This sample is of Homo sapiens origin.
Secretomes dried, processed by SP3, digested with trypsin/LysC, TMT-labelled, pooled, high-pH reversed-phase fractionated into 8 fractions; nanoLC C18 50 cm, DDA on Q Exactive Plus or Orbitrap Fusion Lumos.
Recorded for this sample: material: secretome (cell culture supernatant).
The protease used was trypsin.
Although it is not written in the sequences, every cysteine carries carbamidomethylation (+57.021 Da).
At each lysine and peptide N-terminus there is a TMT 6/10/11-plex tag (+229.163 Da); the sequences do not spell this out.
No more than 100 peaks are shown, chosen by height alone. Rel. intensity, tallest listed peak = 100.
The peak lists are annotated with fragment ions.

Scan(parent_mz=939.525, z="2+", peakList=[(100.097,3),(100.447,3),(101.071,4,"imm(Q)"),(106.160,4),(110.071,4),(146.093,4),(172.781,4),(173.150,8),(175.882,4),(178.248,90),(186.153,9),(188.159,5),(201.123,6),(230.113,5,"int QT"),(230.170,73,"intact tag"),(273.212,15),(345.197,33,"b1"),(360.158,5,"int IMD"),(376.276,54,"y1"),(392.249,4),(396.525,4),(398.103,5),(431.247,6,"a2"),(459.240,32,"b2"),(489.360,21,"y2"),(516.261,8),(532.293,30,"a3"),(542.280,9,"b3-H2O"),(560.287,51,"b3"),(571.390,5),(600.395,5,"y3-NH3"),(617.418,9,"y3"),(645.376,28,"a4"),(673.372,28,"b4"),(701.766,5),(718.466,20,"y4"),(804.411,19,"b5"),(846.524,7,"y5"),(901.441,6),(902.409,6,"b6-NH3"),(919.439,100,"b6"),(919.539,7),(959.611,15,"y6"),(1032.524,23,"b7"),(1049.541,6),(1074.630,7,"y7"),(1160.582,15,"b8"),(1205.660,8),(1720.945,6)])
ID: DNTIMDLQTQLK (prob. 0.99)
PTMs: only the fixed ones
Elemental formula: C75[13C]8H142N18[15N]2O26S
Calculated monoisotopic mass: 1877.0334 Da
Bonds covered: 11 of 11
Source protein: ELKS/Rab6-interacting/CAST family member 1 (ERC1, Q8IUD2)
Protein's organism: Homo sapiens
Stretches of unproven order: none